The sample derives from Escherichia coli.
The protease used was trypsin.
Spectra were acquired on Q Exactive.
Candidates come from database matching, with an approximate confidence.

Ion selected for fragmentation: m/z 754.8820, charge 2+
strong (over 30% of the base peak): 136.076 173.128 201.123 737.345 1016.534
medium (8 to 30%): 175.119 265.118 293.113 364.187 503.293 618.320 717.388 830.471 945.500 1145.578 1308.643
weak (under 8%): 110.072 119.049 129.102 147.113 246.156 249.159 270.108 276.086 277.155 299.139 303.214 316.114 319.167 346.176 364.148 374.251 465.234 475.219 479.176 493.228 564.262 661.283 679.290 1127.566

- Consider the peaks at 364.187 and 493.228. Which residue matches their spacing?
  Delta = 129.041; match: glutamate (E) (residue mass 129.043).

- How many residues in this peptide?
  It has 13 residues.

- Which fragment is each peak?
  Y immonium: 136.076
a2: 173.128
y1: 175.119
b2: 201.123
LY-CO internal: 249.159
YE-CO internal: 265.118
LY internal: 277.155
YE internal: 293.113
y2: 303.214
EAD internal: 316.114
b3-H2O: 346.176
YEA internal: 364.148
b3: 364.187
y3: 374.251
a4: 465.234
b4-H2O: 475.219
YEAD internal: 479.176
b4: 493.228
y4: 503.293
b5: 564.262
y5: 618.320
b6-H2O: 661.283
b6: 679.290
y6: 717.388
y7: 830.471
y8: 945.500
y9: 1016.534
y10-H2O: 1127.566
y10: 1145.578
y11: 1308.643

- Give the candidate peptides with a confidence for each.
  SLYEADLVDEAKR
Confidence: 99%

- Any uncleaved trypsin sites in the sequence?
  No cut occurred after K12, so the count is 1.